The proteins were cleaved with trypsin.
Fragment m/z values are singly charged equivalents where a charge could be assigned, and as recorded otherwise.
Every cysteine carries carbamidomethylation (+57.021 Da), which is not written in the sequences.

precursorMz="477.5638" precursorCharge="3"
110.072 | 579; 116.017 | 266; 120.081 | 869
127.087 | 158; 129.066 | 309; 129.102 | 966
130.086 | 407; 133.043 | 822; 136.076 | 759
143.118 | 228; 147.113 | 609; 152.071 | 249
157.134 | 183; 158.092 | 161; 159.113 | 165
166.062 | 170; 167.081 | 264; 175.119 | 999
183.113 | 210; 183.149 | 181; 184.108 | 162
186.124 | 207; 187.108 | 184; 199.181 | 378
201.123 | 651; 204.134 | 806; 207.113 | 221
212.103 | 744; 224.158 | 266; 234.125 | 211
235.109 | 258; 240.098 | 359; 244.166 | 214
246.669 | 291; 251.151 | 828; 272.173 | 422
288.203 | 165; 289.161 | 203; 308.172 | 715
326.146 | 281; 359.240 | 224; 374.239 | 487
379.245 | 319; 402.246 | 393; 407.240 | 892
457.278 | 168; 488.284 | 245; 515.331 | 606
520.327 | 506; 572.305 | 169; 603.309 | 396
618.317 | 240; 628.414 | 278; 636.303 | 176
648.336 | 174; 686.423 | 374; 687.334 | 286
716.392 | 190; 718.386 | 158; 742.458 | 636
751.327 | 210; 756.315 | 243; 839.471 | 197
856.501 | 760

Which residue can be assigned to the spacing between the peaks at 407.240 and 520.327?
The two peaks differ by 113.087; this matches leucine or isoleucine (L/I), residue mass 113.084.

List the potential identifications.
LHGVLCDDM[Oxidation]GLGK [99%]

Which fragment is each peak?
129.102 [y1-H2O], 407.240 [b4], 251.151 [b2], 133.043 [Imm-C(cam)], 204.134 [y2], 308.172 [b3], 147.113 [y1], 110.072 [Imm-H], 520.327 [b5], 374.239 [y4], 130.086 [y1-NH3], 379.245 [a4], 687.334 [y7-CH4SO], 751.327 [y7], 186.124 [y2-H2O], 187.108 [y2-NH3], 636.303 [y6], 572.305 [y6-CH4SO], 457.278 [y5-CH4SO], 159.113 [y3(2+)]

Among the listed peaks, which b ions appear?
b2, b3, b4 and b5.

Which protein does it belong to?
TATA-binding protein-associated factor 172 (LOC118263995, A0A9R0E8Q2, Spodoptera frugiperda), residues 1330 to 1342; it is shared, with other genes numbering 2.